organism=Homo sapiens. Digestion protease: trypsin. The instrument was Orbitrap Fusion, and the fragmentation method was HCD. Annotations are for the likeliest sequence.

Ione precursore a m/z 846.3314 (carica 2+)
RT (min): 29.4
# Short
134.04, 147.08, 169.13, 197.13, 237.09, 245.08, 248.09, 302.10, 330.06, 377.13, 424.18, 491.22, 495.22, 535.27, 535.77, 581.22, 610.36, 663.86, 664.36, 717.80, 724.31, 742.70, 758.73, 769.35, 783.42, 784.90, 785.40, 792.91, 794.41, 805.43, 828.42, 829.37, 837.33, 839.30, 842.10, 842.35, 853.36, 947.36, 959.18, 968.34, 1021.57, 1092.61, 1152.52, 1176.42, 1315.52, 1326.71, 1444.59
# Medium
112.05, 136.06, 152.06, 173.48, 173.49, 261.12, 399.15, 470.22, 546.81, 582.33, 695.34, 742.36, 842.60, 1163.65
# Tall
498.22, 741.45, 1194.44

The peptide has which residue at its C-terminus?
Residue: aspartate (D).

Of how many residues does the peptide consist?
Its length is 16 residues.

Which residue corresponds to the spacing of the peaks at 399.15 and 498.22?
Observed difference: 99.07. Matching residue: valine (V). Residue mass: 99.07.

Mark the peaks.
134.04 → y1
248.09 → y3
302.10 → b3
377.13 → y4
399.15 → b4
470.22 → a5
498.22 → b5
581.22 → y6
724.31 → b7
837.33 → precursor-H2O^2+
839.30 → y8
853.36 → b8
968.34 → y9
1176.42 → y11-H2O
1194.44 → y11
1315.52 → b12
1444.59 → b13

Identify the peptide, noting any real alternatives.
DADPVPEEEEGFEGGD
Estimated confidence: 0.99